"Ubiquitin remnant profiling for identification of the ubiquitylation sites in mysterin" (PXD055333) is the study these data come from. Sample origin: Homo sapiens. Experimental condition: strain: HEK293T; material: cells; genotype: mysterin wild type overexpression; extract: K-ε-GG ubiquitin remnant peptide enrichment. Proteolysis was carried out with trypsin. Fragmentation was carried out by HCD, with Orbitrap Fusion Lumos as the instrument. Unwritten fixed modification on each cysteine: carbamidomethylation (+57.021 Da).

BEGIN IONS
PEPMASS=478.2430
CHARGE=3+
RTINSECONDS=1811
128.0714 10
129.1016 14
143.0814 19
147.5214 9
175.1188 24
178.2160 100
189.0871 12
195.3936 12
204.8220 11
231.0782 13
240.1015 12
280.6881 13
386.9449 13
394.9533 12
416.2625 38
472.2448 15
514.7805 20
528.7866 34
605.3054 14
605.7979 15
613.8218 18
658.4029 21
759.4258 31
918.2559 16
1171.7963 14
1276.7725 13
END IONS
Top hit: STQENNTK[GG]QLR, probability 0.90
Monoisotopic mass: 1431.7066 Da; Precursor mass error: +0.4 ppm; Bond coverage: 4 of 10; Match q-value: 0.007; Source protein: Nucleolysin TIAR (TIAL1, Q01085); Organism: Homo sapiens; Neutral mass: 1431.707 Da; Order taken from the database: S1-T2, Q3-T7, Q9-L10
Labelled peaks: 175.1188 [y1]; 189.0871 [b2]; 416.2625 [y3]; 472.2448 [precursor-H2O+++]; 613.8218 [y9-H2O++]; 658.4029 [y4]